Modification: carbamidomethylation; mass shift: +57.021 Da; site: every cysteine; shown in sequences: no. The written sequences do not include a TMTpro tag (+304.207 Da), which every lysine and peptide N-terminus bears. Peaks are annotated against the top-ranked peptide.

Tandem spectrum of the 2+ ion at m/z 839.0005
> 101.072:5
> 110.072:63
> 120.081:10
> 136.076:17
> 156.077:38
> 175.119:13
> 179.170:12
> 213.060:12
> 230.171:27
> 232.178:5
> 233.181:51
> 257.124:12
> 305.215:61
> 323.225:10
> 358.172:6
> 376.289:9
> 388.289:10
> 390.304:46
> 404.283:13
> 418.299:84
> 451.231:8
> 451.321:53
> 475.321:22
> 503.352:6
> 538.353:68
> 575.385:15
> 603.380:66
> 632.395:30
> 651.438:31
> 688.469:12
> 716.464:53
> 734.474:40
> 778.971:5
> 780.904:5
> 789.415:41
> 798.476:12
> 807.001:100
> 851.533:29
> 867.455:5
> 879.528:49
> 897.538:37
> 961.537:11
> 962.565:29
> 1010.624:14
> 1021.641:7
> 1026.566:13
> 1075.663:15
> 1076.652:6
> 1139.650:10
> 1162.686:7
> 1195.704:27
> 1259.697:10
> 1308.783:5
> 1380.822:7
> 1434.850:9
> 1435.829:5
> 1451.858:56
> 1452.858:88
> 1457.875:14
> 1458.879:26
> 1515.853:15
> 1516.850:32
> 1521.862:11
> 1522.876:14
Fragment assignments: 451.321 = y(1) | 538.353 = y(2) | 651.438 = y(3) | 798.476 = y(4) | 961.537 = y(5) | 1259.697 = y(8) | 418.299 = b(1) | 475.321 = b(2) | 603.380 = b(3) | 716.464 = b(4) | 879.528 = b(5) | 1026.566 = b(6) | 1139.650 = b(7) | 734.474 = y(4)-CH4SO | 897.538 = y(5)-CH4SO | 1010.624 = y(6)-CH4SO | 1195.704 = y(8)-CH4SO | 962.565 = b(6)-CH4SO | 1162.686 = b(8)-CH4SO | 390.304 = a(1) | 575.385 = a(3) | 688.469 = a(4) | 851.533 = a(5) | 807.001 = prec-CH4SO^2 | 101.072 = imm. Q | 136.076 = imm. Y | 305.215 = tag ion
Call: IGQLYM(+15.99)ISK
Reliability: very high, 99%
Mods: oxidation on M6 | Molecular formula: C64[13C]14H131N13[15N]4O20S | Matched intensity: 57% | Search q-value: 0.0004 | Stretches of unproven order: none

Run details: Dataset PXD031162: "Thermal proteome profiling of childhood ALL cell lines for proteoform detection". The sample analysed here came from Homo sapiens. Conditions of this sample: material: cells; health: childhood B cell precursor acute lymphoblastic leukemia; extract: soluble protein after heat treatment; fraction: 55. Peptides were generated by digestion with trypsin. Instrument: Q Exactive HF, HCD.